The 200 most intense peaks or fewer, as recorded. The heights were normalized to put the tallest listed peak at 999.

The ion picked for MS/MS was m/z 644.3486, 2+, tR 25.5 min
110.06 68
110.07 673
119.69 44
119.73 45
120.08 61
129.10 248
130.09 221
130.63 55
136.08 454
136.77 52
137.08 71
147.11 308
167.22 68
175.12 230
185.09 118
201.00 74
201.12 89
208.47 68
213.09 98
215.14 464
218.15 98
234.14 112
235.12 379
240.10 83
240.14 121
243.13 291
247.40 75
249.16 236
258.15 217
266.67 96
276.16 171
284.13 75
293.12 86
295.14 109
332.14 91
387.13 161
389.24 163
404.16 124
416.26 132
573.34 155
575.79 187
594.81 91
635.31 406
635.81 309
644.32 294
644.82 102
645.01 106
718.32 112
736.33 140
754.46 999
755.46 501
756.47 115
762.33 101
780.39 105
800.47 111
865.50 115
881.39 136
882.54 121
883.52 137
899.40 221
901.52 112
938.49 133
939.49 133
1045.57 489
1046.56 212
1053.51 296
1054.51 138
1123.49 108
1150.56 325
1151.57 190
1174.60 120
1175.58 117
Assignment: IEGSTNIQNIAK, confident
Modified residues: none
Calculated mass: 1286.6830 Da
Precursor error: -0.3 ppm
Share of listed intensity explained: 25%
Backbone bonds with an ion: 7 of 11
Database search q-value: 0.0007
Measured neutral mass: 1286.683 Da
Matched peaks: y1-18 129.10 | y1-17 130.09 | y1 147.11 | y2-17 201.12 | a2 215.14 | y2 218.15 | b2 243.13 | y5 573.34 | y7 800.47 | y8 901.52 | y10 1045.57 | y10 isotope 1046.56 | b10-17 1053.51 | b10-17 isotope 1054.51 | y11 1174.60

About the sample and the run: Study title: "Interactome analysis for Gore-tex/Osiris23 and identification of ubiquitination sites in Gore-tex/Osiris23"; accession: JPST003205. The biological source of the sample is Drosophila melanogaster. Experimental condition: strain: Schneider 2 (S2) cells; material: cultured cells; medium: Sf-900II serum-free medium. Digestion protease: trypsin.